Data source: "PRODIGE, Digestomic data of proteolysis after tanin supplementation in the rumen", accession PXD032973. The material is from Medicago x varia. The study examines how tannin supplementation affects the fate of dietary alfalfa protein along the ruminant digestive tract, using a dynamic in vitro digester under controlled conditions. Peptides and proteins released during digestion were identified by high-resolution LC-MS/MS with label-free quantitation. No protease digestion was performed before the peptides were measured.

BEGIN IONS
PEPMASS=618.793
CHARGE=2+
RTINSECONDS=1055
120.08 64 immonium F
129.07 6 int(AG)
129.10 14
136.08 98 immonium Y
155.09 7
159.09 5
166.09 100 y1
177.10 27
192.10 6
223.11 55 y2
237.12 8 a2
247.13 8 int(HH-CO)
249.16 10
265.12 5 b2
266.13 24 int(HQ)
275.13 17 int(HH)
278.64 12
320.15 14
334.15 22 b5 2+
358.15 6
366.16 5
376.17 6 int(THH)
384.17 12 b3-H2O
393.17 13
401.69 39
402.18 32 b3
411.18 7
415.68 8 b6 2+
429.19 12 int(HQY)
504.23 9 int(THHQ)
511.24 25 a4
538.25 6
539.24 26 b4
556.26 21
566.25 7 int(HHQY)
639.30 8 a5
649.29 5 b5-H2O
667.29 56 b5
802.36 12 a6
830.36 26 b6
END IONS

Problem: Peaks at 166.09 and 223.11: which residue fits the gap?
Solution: Measured gap 57.02 versus residue mass 57.02: a match to glycine (G).

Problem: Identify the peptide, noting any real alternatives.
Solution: YTHHQYIAGF
Estimated probability: 0.99

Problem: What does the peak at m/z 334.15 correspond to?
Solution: The ion b5 2+ gives the peak at m/z 334.15; it corresponds to the first 5 residues (YTHHQ), charge 2+.

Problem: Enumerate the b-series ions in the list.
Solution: b2, b3, b4, b5 and b6.